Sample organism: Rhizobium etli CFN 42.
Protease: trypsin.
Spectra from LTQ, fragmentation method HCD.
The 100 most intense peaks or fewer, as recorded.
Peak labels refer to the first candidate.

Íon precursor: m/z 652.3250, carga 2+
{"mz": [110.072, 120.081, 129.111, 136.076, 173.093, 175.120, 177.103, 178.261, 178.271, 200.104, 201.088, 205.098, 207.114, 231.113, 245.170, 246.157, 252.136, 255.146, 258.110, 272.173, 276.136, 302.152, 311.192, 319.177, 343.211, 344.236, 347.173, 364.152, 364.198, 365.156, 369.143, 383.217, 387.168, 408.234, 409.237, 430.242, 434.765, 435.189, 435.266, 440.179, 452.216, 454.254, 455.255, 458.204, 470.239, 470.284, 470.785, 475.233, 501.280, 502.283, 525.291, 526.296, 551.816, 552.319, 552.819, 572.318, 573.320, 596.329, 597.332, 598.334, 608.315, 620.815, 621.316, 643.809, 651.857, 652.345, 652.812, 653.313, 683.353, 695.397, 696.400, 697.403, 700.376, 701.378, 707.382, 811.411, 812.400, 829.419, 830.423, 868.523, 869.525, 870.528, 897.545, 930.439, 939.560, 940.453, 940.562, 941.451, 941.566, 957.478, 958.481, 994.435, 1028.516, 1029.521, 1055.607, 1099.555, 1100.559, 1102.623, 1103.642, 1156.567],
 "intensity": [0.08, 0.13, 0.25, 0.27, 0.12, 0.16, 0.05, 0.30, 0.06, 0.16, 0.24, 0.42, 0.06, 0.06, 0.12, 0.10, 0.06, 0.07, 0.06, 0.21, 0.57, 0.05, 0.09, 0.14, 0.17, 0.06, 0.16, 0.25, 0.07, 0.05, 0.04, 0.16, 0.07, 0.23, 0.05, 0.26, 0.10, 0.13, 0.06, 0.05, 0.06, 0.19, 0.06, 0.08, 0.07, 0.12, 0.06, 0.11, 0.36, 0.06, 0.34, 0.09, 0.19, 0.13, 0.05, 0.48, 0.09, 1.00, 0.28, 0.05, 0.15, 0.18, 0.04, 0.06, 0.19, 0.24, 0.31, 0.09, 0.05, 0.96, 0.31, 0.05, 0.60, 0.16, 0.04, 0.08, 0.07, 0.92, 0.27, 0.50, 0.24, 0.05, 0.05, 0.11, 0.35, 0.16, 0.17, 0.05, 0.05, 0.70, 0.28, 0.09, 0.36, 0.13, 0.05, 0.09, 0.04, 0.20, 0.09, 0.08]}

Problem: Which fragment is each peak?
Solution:
y1: 175.120
y2: 272.173
y3: 343.211
y4: 430.242
y5: 501.280
y6: 572.318
y7: 700.376
y8: 829.419
y9: 957.478
y10: 1028.516
y11: 1099.555
y12: 1156.567
b2: 205.098
b3: 276.136
b4: 347.173
b5: 475.233
y2-NH3: 255.146
y7-NH3: 683.353
y8-H2O: 811.411
y8-NH3: 812.400
y9-NH3: 940.453
y9-H2O 2+: 470.239
b5-NH3: 458.204
a2: 177.103
a4: 319.177
prec-NH3 2+: 643.809
int AQ: 200.104
int QE: 258.110
immonium F: 120.081
y5 iso1: 502.283
y6 iso1: 573.320
y7 iso1: 701.378
y8 iso1: 830.423
y9-NH3 iso1: 941.451
y9 iso1: 958.481
y10 iso1: 1029.521
y11 iso1: 1100.559

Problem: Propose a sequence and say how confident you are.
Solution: FGAAQEQAASAPR
Confidence in the match: 0.99

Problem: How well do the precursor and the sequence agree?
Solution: Error +2.9 ppm vs. calculated m/z 652.3231.

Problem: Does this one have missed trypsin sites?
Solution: None present.

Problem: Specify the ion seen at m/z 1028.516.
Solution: The m/z 1028.516 peak is y10, meaning the last 10 residues (AQEQAASAPR), charge 1+.